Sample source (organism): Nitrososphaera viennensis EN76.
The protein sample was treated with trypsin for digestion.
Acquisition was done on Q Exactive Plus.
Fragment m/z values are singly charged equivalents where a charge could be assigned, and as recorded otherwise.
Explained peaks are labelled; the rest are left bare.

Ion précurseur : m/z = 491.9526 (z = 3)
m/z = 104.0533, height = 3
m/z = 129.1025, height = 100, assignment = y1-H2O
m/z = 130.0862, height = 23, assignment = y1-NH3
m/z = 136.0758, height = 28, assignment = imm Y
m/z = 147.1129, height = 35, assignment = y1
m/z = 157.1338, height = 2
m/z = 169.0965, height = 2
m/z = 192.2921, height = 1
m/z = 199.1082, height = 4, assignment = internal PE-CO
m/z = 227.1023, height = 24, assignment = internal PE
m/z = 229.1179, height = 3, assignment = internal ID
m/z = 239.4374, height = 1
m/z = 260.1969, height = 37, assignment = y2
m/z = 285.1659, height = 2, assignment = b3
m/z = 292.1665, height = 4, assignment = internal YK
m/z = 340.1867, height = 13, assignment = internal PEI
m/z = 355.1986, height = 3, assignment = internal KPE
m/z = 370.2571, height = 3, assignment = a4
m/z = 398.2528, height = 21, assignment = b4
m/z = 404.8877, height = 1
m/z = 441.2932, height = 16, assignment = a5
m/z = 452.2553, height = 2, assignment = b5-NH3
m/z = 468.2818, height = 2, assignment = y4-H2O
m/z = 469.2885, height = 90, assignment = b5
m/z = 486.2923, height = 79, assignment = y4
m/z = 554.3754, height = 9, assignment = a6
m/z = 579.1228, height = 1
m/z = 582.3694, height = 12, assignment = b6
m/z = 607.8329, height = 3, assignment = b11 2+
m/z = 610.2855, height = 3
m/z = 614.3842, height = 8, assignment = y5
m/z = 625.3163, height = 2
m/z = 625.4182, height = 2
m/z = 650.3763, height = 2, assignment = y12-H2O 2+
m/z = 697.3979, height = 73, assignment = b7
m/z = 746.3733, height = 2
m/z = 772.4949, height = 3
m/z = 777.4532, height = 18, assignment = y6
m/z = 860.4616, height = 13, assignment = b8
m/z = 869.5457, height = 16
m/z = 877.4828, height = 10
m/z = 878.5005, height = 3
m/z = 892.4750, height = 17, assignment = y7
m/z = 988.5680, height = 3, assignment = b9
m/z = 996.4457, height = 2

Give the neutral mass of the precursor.
From (m/z − 1.00728) × 3 we get 1472.836 Da.

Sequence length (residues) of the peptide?
13 residues in total.

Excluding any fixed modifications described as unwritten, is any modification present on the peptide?
No, nothing to report.

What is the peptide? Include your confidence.
RAGLAIDYKPEIK, secure, 99%